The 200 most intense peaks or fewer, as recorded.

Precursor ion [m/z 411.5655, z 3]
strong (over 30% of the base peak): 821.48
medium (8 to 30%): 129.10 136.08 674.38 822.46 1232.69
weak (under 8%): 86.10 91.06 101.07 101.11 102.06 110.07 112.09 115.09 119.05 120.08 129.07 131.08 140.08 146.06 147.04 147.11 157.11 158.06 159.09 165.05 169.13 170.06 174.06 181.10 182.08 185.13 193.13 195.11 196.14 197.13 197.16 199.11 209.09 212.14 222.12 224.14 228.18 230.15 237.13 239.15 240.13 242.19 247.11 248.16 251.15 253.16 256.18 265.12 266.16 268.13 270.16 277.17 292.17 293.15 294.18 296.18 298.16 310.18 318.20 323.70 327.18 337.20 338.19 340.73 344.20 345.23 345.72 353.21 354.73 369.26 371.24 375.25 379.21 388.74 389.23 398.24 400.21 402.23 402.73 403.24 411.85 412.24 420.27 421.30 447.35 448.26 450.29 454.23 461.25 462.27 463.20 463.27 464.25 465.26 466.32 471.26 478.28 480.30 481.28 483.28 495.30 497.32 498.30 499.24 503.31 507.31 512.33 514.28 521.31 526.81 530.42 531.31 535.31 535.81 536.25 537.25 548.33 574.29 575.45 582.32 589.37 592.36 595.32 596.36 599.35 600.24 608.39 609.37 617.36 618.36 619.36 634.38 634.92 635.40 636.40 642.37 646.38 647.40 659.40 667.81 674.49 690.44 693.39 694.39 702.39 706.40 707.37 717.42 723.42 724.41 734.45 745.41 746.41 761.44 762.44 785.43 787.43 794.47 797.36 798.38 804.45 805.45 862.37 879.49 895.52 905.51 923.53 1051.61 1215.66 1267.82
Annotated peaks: imm. Q = 101.07; imm. K = 101.11; imm. R-17 = 112.09; imm. F = 120.08; imm. Y = 136.08; y1 = 182.08; a2 = 228.18; b2-17 = 239.15; b2 = 256.18; y2-18 = 292.17; y2-17 = 293.15; y2 = 310.18; a3 = 375.25; b6-18(2+) = 402.73; b3 = 403.24; a4 = 503.31; b4-17 = 514.28; internal-KYTK = 521.31; b4 = 531.31; y4 = 574.29; b5-17 = 642.37; b5 = 659.40; y5 = 702.39; a6 = 794.47; b6-18 = 804.45; b6-18 13C = 805.45; b6 = 822.46; b7-18 = 905.51; b8 = 1051.61; precursor = 1232.69
Sequence: RVFQKYTKY - secure, 99%
Mods: none; Elemental formula: C59H89N15O14; Calculated monoisotopic mass: 1231.6713 Da; Mass error: +2.7 ppm; Cleavages seen: 7 of 8; From protein: Annexin A1 (ANXA1, P04083); Residues: 235-243; Protein's organism: Homo sapiens; Stretches of unproven order: R1-V2

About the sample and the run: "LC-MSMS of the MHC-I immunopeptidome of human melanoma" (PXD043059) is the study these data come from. Sample origin: Homo sapiens. Sample conditions: extract: MHC class I immunoprecipitated peptides. No digest: the peptides were measured without adding a protease. Measured on orbitrap.